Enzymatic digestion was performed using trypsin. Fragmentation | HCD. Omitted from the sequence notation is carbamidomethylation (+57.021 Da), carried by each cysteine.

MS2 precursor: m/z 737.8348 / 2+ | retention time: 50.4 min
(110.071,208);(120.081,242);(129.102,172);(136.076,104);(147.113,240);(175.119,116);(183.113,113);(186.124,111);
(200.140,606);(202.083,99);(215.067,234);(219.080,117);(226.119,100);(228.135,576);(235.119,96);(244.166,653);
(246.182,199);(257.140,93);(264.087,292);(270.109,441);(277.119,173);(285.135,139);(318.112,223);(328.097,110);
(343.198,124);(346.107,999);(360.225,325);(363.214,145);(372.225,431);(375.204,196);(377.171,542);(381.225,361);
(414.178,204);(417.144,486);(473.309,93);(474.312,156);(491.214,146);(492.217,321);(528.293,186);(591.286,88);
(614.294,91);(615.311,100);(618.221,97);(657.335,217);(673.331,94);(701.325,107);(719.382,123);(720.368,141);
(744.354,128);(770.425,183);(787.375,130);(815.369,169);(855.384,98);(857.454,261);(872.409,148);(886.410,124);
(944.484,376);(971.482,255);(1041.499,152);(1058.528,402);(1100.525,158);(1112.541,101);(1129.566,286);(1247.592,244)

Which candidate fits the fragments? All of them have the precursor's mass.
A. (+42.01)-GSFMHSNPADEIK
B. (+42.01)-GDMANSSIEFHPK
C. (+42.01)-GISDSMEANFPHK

B, peptide (+42.01)-GDMANSSIEFHPK.

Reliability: confident
Fragment matches: 346.107 [b3+], 244.166 [y2+], 417.144 [b4+], 1058.528 [y9+], 944.484 [y8+], 381.225 [y3+], 1129.566 [y10+], 857.454 [y7+], 120.081 [imm(F)], 147.113 [y1+], 215.067 [b2+], 318.112 [a3+], 657.335 [y5+], 110.071 [imm(H)], 414.178 [internal EFH], 528.293 [y4+], 770.425 [y6+], 277.119 [internal EF], 129.102 [y1-H2O+], 1041.499 [y9-NH3+], 363.214 [y3-H2O+], 285.135 [internal FH], 328.097 [b3-H2O+], 1112.541 [y10-NH3+], 202.083 [internal NS], 618.221 [b6+], 235.119 [internal HP], 257.140 [internal FH-CO]